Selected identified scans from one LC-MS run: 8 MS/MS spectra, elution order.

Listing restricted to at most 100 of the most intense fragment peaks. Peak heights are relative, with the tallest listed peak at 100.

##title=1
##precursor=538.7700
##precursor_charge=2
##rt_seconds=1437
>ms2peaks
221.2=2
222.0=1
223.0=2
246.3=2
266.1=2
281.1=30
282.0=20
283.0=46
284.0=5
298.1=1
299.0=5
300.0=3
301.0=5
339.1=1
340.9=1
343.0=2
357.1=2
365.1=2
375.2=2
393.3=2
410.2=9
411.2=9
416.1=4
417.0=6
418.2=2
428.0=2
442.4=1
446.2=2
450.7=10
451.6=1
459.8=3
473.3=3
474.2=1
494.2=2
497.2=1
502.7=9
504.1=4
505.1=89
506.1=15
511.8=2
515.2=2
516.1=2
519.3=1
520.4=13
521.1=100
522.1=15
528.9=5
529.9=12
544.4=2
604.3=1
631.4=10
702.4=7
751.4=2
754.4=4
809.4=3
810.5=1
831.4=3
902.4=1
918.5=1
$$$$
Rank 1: ASSEASANLAR
How sure: 90%
Not ruled out: n/a
Formula: C42H73N15O18 | Organism: Thermaerobacillus caldiproteolyticus | Specificity: one end was not made by the enzyme
Peaks accounted for:
357.1,b4-H2O
446.2,b5
450.7,y9-H2O^2+
459.8,y9^2+
473.3,y4
474.2,y4 isotope
529.9,p-H2O^2+
544.4,y5
631.4,y6
702.4,y7

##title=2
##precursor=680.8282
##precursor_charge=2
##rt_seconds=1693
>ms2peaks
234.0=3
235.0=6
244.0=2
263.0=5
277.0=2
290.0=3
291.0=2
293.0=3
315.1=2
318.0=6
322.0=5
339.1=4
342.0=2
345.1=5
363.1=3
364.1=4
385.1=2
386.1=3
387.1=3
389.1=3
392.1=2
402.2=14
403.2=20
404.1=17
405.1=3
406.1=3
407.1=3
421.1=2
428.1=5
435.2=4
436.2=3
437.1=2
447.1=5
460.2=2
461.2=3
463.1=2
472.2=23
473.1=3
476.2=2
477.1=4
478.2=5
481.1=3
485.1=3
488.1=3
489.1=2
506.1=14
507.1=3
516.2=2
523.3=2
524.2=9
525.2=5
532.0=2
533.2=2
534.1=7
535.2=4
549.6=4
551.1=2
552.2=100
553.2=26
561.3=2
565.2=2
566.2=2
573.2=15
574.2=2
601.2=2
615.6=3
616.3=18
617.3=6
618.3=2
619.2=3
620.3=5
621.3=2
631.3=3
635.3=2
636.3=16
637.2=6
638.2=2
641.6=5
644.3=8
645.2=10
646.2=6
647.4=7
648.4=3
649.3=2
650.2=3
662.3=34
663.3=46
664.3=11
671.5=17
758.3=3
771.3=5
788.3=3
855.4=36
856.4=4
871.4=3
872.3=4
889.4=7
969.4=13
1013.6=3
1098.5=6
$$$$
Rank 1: VYENPNATPAER
How sure: 99%
Not ruled out: n/a
Formula: C58H89N17O21 | Organism: Thermaerobacillus caldiproteolyticus | Specificity: one end was not made by the enzyme
Peaks accounted for:
263.0,b2
364.1,a3
392.1,b3
472.2,y4
473.1,y4 isotope
478.2,a4
488.1,b4-H2O
506.1,b4
507.1,b4 isotope
573.2,y5
574.2,y5 isotope
644.3,y6
758.3,y7
771.3,b7-NH3
788.3,b7
855.4,y8
856.4,y8 isotope
871.4,b8-H2O
872.3,b8-NH3
889.4,b8
969.4,y9
1098.5,y10

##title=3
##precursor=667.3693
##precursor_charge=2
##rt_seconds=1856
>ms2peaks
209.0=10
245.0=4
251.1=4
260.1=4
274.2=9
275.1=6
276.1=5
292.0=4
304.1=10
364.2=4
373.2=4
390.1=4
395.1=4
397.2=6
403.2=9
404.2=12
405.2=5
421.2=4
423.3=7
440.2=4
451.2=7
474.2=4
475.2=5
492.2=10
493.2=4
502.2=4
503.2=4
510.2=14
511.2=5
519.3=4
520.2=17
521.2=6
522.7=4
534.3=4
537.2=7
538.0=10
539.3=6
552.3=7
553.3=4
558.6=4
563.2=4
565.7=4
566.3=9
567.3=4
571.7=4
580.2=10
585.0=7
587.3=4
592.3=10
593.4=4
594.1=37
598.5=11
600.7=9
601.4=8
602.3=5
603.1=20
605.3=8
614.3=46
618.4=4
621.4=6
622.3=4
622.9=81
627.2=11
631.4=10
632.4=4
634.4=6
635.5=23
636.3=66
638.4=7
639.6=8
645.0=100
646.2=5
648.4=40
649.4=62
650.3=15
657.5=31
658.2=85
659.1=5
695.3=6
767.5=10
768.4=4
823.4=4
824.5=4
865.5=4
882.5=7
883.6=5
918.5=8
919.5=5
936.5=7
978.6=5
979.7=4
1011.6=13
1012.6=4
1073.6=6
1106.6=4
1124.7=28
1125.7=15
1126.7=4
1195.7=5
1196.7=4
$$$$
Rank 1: HALEDEKIHLK as its M+1 isotope
How sure: 99%
Not ruled out: n/a
Formula: C59H97N17O18 | Organism: Thermaerobacillus caldiproteolyticus
Peaks accounted for:
209.0,b2
260.1,y2
304.1,b3-H2O
397.2,y3
423.3,a4
451.2,b4
492.2,y4-H2O
493.2,y4-H2O isotope
510.2,y4
511.2,y4 isotope
566.3,b5
567.3,b5 isotope
594.1,b10^2+
598.5,y10^2+
638.4,y5
658.2,p-H2O^2+
695.3,b6
767.5,y6
768.4,y6 isotope
823.4,b7
865.5,y7-NH3
882.5,y7
883.6,y7 isotope
918.5,b8-H2O
936.5,b8
1011.6,y8
1012.6,y8 isotope
1073.6,b9
1106.6,y9-H2O
1124.7,y9
1125.7,y9 isotope
1195.7,y10
1196.7,y10 isotope

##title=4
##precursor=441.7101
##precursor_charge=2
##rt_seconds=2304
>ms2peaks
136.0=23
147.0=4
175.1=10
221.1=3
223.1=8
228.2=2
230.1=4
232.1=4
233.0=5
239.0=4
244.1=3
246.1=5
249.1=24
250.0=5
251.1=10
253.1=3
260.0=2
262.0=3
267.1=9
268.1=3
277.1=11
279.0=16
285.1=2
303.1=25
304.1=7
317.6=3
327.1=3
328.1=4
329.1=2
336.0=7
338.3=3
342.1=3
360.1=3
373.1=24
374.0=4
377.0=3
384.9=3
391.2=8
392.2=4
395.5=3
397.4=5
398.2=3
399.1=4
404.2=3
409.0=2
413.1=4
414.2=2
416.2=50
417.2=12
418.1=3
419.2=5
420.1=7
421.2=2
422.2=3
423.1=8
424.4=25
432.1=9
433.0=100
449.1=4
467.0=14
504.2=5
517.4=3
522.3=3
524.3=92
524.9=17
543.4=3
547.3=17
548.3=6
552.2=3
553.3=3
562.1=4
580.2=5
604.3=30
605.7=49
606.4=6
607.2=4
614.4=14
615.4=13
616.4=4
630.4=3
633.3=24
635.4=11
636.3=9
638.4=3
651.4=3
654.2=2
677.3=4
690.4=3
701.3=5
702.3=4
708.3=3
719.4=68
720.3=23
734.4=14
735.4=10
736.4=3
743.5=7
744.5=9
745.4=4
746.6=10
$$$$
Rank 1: YN[Deamidated]GMLQR
How sure: 99%
Not ruled out: n/a
Formula: C37H59N11O12S | Organism: Thermaerobacillus caldiproteolyticus
Peaks accounted for:
175.1,y1
251.1,a2
262.0,b2-NH3
279.0,b2
285.1,y2-H2O
303.1,y2
336.0,b3
416.2,y3
417.2,y3 isotope
433.0,p-H2O^2+
449.1,b4-H2O
467.0,b4
547.3,y4
548.3,y4 isotope
580.2,b5
604.3,y5
708.3,b6
719.4,y6
720.3,y6 isotope

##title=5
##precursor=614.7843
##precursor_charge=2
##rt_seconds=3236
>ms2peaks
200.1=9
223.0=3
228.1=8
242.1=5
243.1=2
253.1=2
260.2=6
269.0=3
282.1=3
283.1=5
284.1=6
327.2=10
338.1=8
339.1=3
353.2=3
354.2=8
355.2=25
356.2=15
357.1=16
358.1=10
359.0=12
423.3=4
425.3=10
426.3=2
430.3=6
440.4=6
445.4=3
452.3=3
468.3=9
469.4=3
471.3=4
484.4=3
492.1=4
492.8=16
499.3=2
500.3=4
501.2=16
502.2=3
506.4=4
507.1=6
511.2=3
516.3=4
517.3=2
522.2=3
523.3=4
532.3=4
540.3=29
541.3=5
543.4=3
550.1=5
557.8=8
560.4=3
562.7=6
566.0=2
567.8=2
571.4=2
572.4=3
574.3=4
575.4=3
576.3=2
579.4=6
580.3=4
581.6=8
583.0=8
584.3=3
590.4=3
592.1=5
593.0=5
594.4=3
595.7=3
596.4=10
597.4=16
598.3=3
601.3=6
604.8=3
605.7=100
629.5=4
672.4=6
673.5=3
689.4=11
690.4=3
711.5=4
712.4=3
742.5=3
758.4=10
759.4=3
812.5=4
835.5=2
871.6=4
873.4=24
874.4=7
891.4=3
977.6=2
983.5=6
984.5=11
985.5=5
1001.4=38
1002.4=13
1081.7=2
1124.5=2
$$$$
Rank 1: NIQDFAN[Deamidated]SYR
How sure: 95%
Not ruled out: n/a
Formula: C53H77N15O19 | Organism: Thermaerobacillus caldiproteolyticus
Peaks accounted for:
200.1,a2
228.1,b2
356.2,b3
425.3,y3
426.3,y3 isotope
471.3,b4
501.2,y8^2+
522.2,y4-H2O
523.3,y4-NH3
540.3,y4
541.3,y4 isotope
601.3,b5-NH3
605.7,p-H2O^2+
672.4,b6-NH3
673.5,b6-NH3 isotope
689.4,b6
690.4,b6 isotope
758.4,y6
759.4,y6 isotope
873.4,y7
891.4,b8
983.5,y8-H2O
984.5,y8-NH3
985.5,y8-NH3 isotope
1001.4,y8
1002.4,y8 isotope

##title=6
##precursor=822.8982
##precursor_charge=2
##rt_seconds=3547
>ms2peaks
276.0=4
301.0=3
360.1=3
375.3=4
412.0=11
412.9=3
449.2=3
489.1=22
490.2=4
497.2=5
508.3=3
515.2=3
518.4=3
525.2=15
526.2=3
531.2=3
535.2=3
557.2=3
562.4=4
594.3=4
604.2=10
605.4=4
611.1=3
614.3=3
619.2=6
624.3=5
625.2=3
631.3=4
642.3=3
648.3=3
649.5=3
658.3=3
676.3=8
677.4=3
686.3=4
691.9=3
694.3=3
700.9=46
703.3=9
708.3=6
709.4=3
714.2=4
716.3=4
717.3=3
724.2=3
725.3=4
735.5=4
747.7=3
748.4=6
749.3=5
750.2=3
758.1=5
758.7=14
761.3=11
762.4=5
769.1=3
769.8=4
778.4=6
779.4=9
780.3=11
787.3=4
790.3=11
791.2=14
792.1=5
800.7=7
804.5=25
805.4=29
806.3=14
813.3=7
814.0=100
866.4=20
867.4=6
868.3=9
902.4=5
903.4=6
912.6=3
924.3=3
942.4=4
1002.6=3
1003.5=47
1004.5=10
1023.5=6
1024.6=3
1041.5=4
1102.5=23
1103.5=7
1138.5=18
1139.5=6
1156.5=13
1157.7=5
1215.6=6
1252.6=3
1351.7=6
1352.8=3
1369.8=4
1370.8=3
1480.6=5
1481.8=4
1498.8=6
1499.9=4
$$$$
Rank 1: EN[Deamidated]GQIVHYVDNVEK
How sure: 95%
Not ruled out: n/a
Formula: C71H109N19O26 | Organism: Thermaerobacillus caldiproteolyticus
Peaks accounted for:
276.0,y2
375.3,y3
412.0,b4-H2O
412.9,b4-H2O isotope
489.1,y4
490.2,y4 isotope
515.2,a5
525.2,b5-H2O
604.2,y5
605.4,y5 isotope
614.3,a6
624.3,b6-H2O
642.3,b6
686.3,y6-NH3
700.9,y12^2+
703.3,y6
758.7,y13^2+
761.3,b7-H2O
779.4,b7
814.0,p-H2O^2+
866.4,y7
867.4,y7 isotope
924.3,b8-H2O
942.4,b8
1003.5,y8
1004.5,y8 isotope
1023.5,b9-H2O
1024.6,b9-H2O isotope
1041.5,b9
1102.5,y9
1103.5,y9 isotope
1138.5,b10-H2O
1156.5,b10
1157.7,b10 isotope
1215.6,y10
1252.6,b11-H2O
1351.7,b12-H2O
1352.8,b12-H2O isotope
1480.6,b13-H2O

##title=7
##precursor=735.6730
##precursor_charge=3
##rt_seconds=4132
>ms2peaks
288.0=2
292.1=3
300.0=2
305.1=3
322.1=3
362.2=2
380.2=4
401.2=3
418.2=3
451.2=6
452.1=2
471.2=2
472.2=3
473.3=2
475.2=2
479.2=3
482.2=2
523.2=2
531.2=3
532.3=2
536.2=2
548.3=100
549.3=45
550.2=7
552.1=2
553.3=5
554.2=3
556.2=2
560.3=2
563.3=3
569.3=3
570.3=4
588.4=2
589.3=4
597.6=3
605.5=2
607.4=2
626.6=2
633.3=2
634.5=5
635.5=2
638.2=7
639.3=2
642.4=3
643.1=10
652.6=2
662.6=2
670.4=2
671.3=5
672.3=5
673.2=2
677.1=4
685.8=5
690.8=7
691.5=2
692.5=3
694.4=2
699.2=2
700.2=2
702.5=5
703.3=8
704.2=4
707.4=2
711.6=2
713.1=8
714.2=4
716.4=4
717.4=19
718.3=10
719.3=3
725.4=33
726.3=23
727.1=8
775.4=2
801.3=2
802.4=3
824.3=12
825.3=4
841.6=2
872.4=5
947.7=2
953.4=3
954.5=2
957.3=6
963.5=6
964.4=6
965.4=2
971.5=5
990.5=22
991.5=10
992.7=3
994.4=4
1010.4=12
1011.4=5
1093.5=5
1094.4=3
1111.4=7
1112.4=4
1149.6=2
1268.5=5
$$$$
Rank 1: YKPNMTC[Carbamidomethyl]VVTGEVSDDNFK as its M+1 isotope
How sure: 99%
Not ruled out: n/a
Formula: C94H146N24O33S2 | Organism: Thermaerobacillus caldiproteolyticus
Peaks accounted for:
292.1,b2
523.2,y4
638.2,y5
639.3,y5 isotope
690.8,b12^2+
717.4,b6-H2O
725.4,y6
824.3,y7
825.3,y7 isotope
953.4,y8
954.5,y8 isotope
994.4,b8
1010.4,y9
1011.4,y9 isotope
1111.4,y10
1112.4,y10 isotope

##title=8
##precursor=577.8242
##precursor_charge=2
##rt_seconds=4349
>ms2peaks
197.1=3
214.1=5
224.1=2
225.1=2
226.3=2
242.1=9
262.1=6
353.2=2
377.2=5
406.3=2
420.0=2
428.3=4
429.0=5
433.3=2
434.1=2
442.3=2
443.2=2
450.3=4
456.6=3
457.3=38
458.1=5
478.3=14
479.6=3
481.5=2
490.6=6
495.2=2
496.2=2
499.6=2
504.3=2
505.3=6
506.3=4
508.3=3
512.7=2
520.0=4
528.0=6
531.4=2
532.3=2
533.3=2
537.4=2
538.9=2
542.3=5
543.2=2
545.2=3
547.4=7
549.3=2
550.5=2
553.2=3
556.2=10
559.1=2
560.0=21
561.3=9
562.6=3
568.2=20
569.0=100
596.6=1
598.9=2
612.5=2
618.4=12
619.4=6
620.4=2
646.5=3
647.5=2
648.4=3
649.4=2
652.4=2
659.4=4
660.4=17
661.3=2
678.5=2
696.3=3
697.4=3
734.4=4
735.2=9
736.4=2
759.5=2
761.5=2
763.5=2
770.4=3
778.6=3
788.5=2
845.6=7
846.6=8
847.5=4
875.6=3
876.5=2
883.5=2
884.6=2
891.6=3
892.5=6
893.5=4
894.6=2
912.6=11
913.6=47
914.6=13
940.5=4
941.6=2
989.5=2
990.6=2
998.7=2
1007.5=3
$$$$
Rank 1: QLPGVVALN[Deamidated]DK
How sure: 98%
Not ruled out: n/a
Formula: C51H87N13O17 | Organism: Thermaerobacillus caldiproteolyticus
Peaks accounted for:
214.1,a2
242.1,b2
262.1,y2
377.2,y3
457.3,y9^2+
478.3,b5-NH3
561.3,y5
569.0,p-H2O^2+
648.4,b7-NH3
660.4,y6
661.3,y6 isotope
778.6,b8
875.6,b9-H2O
913.6,y9
914.6,y9 isotope

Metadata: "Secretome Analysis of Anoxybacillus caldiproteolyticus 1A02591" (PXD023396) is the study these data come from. Sample origin: Thermaerobacillus caldiproteolyticus. Experimental condition: strain: 1A02591; material: culture supernatant (secretome); medium: casein medium (0.3% casein, 0.2% yeast extract, artificial seawater, pH 7.5); time: 12 h growth at 55°C; extract: TCA/acetone precipitated proteins, trypsin digest; genome: JAEILW000000000. Cleaved with trypsin. Data were collected with CID fragmentation on LTQ Orbitrap Elite. The fragment scans are low resolution (about ±0.5 m/z).